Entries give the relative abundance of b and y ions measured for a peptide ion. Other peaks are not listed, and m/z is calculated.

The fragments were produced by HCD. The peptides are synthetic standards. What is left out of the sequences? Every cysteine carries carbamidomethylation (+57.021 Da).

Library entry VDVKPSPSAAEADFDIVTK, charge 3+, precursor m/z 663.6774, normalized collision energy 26
[147.113,87] [y1]
[215.103,228] [b2]
[248.160,227] [y2]
[313.679,5] [b6 2+]
[314.171,72] [b3]
[347.229,210] [y3]
[361.708,19] [y6 2+]
[362.205,59] [b7 2+]
[405.721,137] [b8 2+]
[419.221,24] [y7 2+]
[441.240,378] [b9 2+]
[442.266,68] [b4]
[454.740,31] [y8 2+]
[460.313,123] [y4]
[476.759,463] [b10 2+]
[519.261,34] [y9 2+]
[541.280,340] [b11 2+]
[554.780,57] [y10 2+]
[575.340,217] [y5]
[576.798,70] [b12 2+]
[590.298,35] [y11 2+]
[626.351,103] [b6]
[634.312,63] [b13 2+]
[682.341,52] [y13 2+]
[722.408,363] [y6]
[723.404,103] [b7]
[765.360,83] [b15 2+]
[774.383,42] [y15 2+]
[810.436,205] [b8]
[837.435,794] [y7]
[838.430,282] [y16 2+]
[881.473,538] [b9]
[887.965,80] [y17 2+]
[908.472,999] [y8]
[945.478,83] [y18 2+]
[952.510,309] [b10]
[1037.515,477] [y9]
[1081.552,78] [b11]
[1108.552,172] [y10]
[1179.589,24] [y11]
[1266.621,23] [y12]
[1267.616,22] [b13]

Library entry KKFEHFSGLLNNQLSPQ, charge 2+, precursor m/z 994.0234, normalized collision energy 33
[147.076,179] [y1]
[244.129,999] [y2]
[257.197,15] [b2]
[331.161,175] [y3]
[404.266,8] [b3]
[444.245,5] [y4]
[533.308,12] [b4]
[537.790,6] [b9 2+]
[572.304,6] [y5]
[594.332,9] [b10 2+]
[651.354,26] [b11 2+]
[670.367,46] [b5]
[686.347,7] [y6]
[708.375,66] [b12 2+]
[772.404,68] [b13 2+]
[817.436,49] [b6]
[828.946,43] [b14 2+]
[872.462,50] [b15 2+]
[904.468,24] [b7]
[920.989,5] [b16 2+]
[961.489,13] [b8]
[1074.573,40] [b9]
[1187.657,38] [b10]
[1301.700,17] [b11]
[1543.802,6] [b13]

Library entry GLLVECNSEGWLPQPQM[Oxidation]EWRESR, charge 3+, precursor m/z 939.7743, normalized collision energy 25
[171.113,239] [b2]
[284.197,951] [b3]
[383.265,198] [b4]
[512.308,93] [b5]
[617.785,461] [y9 2+]
[730.341,999] [y11 2+]
[786.883,403] [y12 2+]
[908.433,433] [y14 2+]
[972.955,130] [y15 2+]
[1016.471,184] [y16 2+]
[1073.492,146] [y17 2+]
[1218.029,461] [y19 2+]
[1267.563,249] [y20 2+]

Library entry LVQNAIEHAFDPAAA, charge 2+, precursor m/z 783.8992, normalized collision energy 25
[161.092,449] [y2]
[213.160,202] [b2]
[232.129,171] [y3]
[341.218,324] [b3]
[668.338,999] [b12 2+]
[703.857,967] [b13 2+]
[739.375,829] [b14 2+]
[905.484,252] [b8]
[1112.537,161] [y11]
[1335.669,378] [b12]
[1406.706,246] [b13]

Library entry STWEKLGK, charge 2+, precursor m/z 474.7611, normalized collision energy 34
[147.113,696] [y1]
[189.087,486] [b2]
[204.134,382] [y2]
[317.218,265] [y3]
[380.721,472] [y6 2+]
[431.245,291] [y7 2+]
[445.313,362] [y4]
[574.356,625] [y5]
[760.435,999] [y6]

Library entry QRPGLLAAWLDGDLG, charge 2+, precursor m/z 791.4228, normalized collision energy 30
[189.123,324] [y2]
[285.167,404] [b2]
[304.150,20] [y3]
[361.172,24] [y4]
[368.727,109] [b7 2+]
[404.245,191] [b8 2+]
[439.241,20] [b4]
[476.199,54] [y5]
[497.285,347] [b9 2+]
[552.325,138] [b5]
[553.827,186] [b10 2+]
[589.283,112] [y6]
[611.341,96] [b11 2+]
[639.851,54] [b12 2+]
[665.409,230] [b6]
[697.365,341] [b13 2+]
[736.446,393] [b7]
[753.907,60] [b14 2+]
[775.362,80] [y7]
[807.484,999] [b8]
[993.563,658] [b9]
[1106.647,279] [b10]
[1221.674,188] [b11]
[1278.695,74] [b12]
[1297.679,53] [y13]
[1393.722,391] [b13]

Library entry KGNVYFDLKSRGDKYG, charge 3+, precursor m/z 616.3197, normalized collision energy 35
[186.124,642] [b2]
[239.103,999] [y2]
[300.167,205] [b3]
[367.198,221] [y3]
[391.693,24] [y7 2+]
[399.235,365] [b4]
[455.741,215] [y8 2+]
[512.283,817] [y9 2+]
[539.246,82] [y5]
[562.298,304] [b5]
[569.796,148] [y10 2+]
[643.330,247] [y11 2+]
[683.367,25] [b12 2+]
[695.347,79] [y6]
[709.367,98] [b6]
[724.862,405] [y12 2+]
[740.881,328] [b13 2+]
[774.396,153] [y13 2+]
[782.379,641] [y7]
[804.928,346] [b14 2+]
[824.394,431] [b7]
[831.418,109] [y14 2+]
[859.928,378] [y15 2+]
[910.474,392] [y8]
[937.478,54] [b8]
[1023.558,197] [y9]
[1138.585,249] [y10]
[1285.654,132] [y11]
[1448.717,35] [y12]

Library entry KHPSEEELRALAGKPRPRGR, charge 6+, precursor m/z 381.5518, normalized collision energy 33
[133.584,20] [b2 2+]
[175.119,999] [y1]
[232.140,45] [y2]
[246.821,29] [y6 3+]
[266.161,76] [b2]
[332.205,136] [y9 3+]
[369.728,208] [y6 2+]
[369.900,55] [y10 3+]
[393.579,67] [y11 3+]
[445.613,39] [y12 3+]
[462.286,205] [y8 2+]
[483.308,254] [y13 3+]
[497.805,232] [y9 2+]
[516.283,165] [b14 3+]
[526.322,186] [y14 3+]
[554.346,38] [y10 2+]
[569.336,416] [y15 3+]
[589.865,88] [y11 2+]
[600.667,70] [b16 3+]
[612.350,97] [y16 3+]
[641.361,41] [y17 3+]